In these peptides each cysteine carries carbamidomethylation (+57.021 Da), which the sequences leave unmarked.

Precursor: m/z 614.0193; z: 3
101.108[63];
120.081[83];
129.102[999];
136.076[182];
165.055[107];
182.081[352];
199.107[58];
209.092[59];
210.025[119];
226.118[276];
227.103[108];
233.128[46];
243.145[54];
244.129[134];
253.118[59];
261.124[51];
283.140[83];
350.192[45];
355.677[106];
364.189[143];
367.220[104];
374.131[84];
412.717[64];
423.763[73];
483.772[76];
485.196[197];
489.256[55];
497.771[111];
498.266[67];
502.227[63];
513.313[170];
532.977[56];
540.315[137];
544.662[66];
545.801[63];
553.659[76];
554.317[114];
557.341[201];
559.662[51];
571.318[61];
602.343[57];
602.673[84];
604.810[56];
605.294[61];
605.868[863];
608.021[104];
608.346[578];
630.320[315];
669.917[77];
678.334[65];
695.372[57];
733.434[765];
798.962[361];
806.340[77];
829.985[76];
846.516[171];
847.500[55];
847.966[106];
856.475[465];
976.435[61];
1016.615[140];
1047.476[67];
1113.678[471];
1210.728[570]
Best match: KDSGNKPPGLLPRKGLY (99%)
Matched intensity: 72%
Bonds covered: 9 of 16
Protein match: Glutathione S-transferase kappa 1 (GSTK1, Q9Y2Q3)
Residues: 49-65
Species: Homo sapiens
Measured neutral mass: 1839.036 Da
Termini: one end was not made by the enzyme
Order taken from the database: S3-N5, G9-L10, P12-L16
Peaks accounted for: 101.108 is a1, 136.076 is imm. Y, 182.081 is y1, 226.118 is b2-H2O, 227.103 is b2-NH3, 243.145 is internal NK, 244.129 is b2, 355.677 is b7-NH3++, 364.189 is b7++, 367.220 is y6++, 374.131 is internal DSGN, 412.717 is b8++, 423.763 is y7++, 485.196 is b5-NH3, 489.256 is b10-NH3++, 497.771 is b10++, 502.227 is b5, 532.977 is y15+++, 545.801 is b11-NH3++, 554.317 is b11++, 557.341 is y10++, 571.318 is y16+++, 605.868 is y11++, 608.021 is precursor-H2O+++, 608.346 is precursor-NH3+++, 630.320 is b6, 669.917 is y12++, 733.434 is y6, 798.962 is y15++, 829.985 is b16++, 846.516 is y7, 847.966 is y16-NH3++, 856.475 is y16++, 1016.615 is y9, 1113.678 is y10, 1210.728 is y11

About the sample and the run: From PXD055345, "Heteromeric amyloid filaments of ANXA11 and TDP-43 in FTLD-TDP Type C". Origin (species): Homo sapiens. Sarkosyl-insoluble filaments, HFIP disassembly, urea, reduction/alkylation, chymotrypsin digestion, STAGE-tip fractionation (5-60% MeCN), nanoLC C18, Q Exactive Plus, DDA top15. Sample details: material: prefrontal cortex, sarkosyl-insoluble filament extract; clinical group: FTLD-TDP type C; extract: sarkosyl-insoluble, chymotrypsin digest; fraction: 1. Proteins were digested with chymotrypsin. The mass spectrometer used was Q Exactive Plus, with HCD as the fragmentation method.